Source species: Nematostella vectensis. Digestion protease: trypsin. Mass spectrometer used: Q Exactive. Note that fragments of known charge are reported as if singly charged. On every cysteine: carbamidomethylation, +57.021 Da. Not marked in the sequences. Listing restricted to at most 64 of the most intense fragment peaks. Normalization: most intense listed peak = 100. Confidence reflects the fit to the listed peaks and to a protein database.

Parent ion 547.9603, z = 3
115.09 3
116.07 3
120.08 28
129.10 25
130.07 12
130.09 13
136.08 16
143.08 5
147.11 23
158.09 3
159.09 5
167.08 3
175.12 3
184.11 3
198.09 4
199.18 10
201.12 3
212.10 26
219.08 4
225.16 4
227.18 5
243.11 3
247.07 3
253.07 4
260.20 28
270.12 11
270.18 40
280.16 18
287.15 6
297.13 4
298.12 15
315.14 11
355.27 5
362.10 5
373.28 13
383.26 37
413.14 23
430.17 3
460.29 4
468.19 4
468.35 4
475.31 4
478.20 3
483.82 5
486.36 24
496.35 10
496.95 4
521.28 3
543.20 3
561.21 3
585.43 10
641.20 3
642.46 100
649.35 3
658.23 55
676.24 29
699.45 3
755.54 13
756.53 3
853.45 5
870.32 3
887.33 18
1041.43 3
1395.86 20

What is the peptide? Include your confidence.
QWDMDPNIGVILIK
Estimated confidence: high, 99%

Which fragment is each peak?
129.10 -> y1-H2O, 130.09 -> y1-NH3, 147.11 -> y1, 159.09 -> W immonium, 184.11 -> int(PN-CO), 199.18 -> int(IL-CO), 212.10 -> int(PN), 219.08 -> int(DM-CO), 227.18 -> int(IL), 247.07 -> int(DM), 260.20 -> y2, 270.18 -> int(IGV), 287.15 -> a2, 297.13 -> b2-H2O, 298.12 -> b2-NH3, 315.14 -> b2, 355.27 -> y3-H2O, 362.10 -> int(DMD), 373.28 -> y3, 383.26 -> int(IGVI), 413.14 -> b3-NH3, 430.17 -> b3, 468.35 -> y4-H2O, 475.31 -> y9-NH3++, 483.82 -> y9++, 486.36 -> y4, 543.20 -> b4-H2O, 561.21 -> b4, 585.43 -> y5, 642.46 -> y6, 658.23 -> b5-H2O, 676.24 -> b5, 755.54 -> y7, 870.32 -> b7-NH3, 887.33 -> b7

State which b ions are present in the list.
b2, b3, b4, b5 and b7.

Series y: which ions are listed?
y1, y2, y3, y4, y5, y6, y7 and y9.

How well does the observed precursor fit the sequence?
Referenced to the computed m/z of 547.9605, the error is -0.3 ppm.